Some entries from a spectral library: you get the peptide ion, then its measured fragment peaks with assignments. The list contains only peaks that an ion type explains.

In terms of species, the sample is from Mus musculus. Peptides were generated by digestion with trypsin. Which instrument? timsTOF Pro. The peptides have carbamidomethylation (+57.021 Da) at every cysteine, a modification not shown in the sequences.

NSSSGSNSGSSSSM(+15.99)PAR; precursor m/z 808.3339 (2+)
343.209 [39] = y3
490.240 [10] = y4
520.198 [19] = b6
577.280 [10] = y5
616.236 [15] = b7-H2O
634.242 [17] = b7
664.288 [32] = y14(2+)
704.254 [11] = b8-NH3
707.793 [40] = y15(2+)
721.271 [25] = b8
751.345 [45] = y7
761.271 [14] = b9-NH3
799.327 [40] = precursor-H2O(2+)
838.371 [25] = y8
895.392 [59] = y9
982.426 [32] = y10
1096.474 [19] = y11
1183.497 [13] = y12
1240.535 [16] = y13
1273.461 [12] = b14
1327.560 [11] = y14
1328.562 [16] = y14 13C
1615.659 [999] = precursor
Estimated probability: 0.99

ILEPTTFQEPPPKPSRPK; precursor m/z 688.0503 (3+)
227.176 [12] = b2
356.218 [30] = b3
584.346 [15] = y5
622.342 [13] = y11-NH3(2+)
805.431 [22] = y14(2+)
809.494 [17] = y7
906.552 [13] = y8
975.031 [11] = y17(2+)
1003.605 [146] = y9
1132.655 [19] = y10
1260.724 [71] = y11
1491.819 [11] = y13-NH3
1508.816 [67] = y13
1591.859 [15] = y14-H2O
1706.917 [999] = y15
1817.961 [86] = y16-H2O
1835.968 [474] = y16
Estimated probability: 0.99

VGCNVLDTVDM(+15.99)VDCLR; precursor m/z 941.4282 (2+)
431.173 [24] = b4
448.232 [11] = y3
502.247 [22] = a5
513.210 [16] = b5-NH3
530.239 [45] = b5
563.260 [19] = y4
643.317 [21] = b6
645.308 [11] = y5-NH3
809.361 [14] = y6
909.429 [40] = precursor-CH4SO(2+)
924.398 [35] = y7
932.425 [43] = precursor-H2O(2+)
958.470 [12] = b9
1124.507 [21] = y9
1221.526 [11] = y10-H2O
1239.543 [14] = y10
1352.618 [13] = y11
1881.855 [999] = precursor
Estimated probability: 0.99